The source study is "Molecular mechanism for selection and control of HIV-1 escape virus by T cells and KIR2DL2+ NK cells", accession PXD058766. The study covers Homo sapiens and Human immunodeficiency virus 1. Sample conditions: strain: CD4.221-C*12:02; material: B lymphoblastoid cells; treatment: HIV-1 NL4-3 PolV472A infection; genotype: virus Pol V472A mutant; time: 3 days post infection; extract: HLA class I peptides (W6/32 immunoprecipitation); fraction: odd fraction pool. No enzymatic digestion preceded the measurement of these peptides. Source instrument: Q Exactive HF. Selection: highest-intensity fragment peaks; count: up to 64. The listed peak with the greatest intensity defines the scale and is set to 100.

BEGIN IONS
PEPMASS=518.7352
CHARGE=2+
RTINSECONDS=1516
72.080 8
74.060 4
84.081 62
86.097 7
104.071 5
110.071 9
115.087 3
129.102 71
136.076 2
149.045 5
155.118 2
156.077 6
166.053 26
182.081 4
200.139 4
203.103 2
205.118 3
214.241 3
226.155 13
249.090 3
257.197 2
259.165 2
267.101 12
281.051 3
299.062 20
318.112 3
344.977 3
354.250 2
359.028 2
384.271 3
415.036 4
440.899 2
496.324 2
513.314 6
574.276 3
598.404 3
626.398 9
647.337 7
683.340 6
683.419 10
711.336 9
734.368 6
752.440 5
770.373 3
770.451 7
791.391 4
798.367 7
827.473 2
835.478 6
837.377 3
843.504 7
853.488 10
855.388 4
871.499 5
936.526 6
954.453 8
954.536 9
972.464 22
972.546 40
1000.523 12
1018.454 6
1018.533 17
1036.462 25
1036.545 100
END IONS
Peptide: RAAQM[Oxidation]HSGY
Posterior probability: 0.90
Modified residues: oxidation on M5; Elemental formula: C42H65N15O14S; Bonds covered: 4 of 8; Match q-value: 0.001
Peak labels:
110.07 → imm. H
136.08 → imm. Y
182.08 → y1
205.12 → b4-H2O^2
574.28 → b5
647.34 → b6-CH4SO
683.34 → a6
711.34 → b6
734.37 → b7-CH4SO
770.37 → a7
791.39 → b8-CH4SO
798.37 → b7
837.38 → b8-H2O
855.39 → b8
1036.46 → precursor
Likely interfering peptide: RVKEIGSTM[Oxidation] (2+, m/z 518.78): y1 166.05, y2 267.10, b3 384.27, b4 513.31, b5 626.40, b6 683.42, b7 770.45, b8 871.50